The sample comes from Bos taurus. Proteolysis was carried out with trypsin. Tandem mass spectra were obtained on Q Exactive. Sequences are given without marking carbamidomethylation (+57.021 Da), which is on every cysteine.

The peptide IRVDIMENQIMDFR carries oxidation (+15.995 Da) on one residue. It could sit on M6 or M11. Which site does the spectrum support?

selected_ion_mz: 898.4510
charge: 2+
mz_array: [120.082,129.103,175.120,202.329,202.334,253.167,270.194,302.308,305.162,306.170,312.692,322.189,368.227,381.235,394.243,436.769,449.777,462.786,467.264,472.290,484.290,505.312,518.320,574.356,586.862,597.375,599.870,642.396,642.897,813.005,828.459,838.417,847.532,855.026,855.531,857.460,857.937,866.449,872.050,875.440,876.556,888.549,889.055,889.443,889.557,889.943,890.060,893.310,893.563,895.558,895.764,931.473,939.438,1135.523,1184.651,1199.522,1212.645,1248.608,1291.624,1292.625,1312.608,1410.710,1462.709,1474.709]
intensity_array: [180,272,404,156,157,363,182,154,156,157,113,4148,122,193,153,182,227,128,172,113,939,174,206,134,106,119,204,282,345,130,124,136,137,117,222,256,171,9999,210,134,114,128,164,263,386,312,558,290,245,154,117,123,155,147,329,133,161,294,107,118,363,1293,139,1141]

Placement on M11 fits b7 at 857.460, y7 at 939.438 and b10 at 1212.645; placement on M6 does not. So it is M11: IRVDIMENQIM(+15.99)DFR.

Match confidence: confident
What each peak is: precursor-CH4SO^2 at 866.449, y2 at 322.189, b12-CH4SO at 1410.710, b12 at 1474.709, b4 at 484.290, y1 at 175.120, b2-NH3 at 253.167, y10 at 1312.608, a10 at 1184.651, precursor-NH3^2 at 889.943, y10-CH4SO at 1248.608, precursor-H2O^2 at 889.443, b7 at 857.460, b2 at 270.194, immonium F at 120.082, b4-NH3 at 467.264, b10 at 1212.645, y2-NH3 at 305.162, y7 at 939.438, y9-CH4SO at 1135.523, y12-CH4SO at 1462.709, y7-CH4SO at 875.440, y9 at 1199.522, b5 at 597.375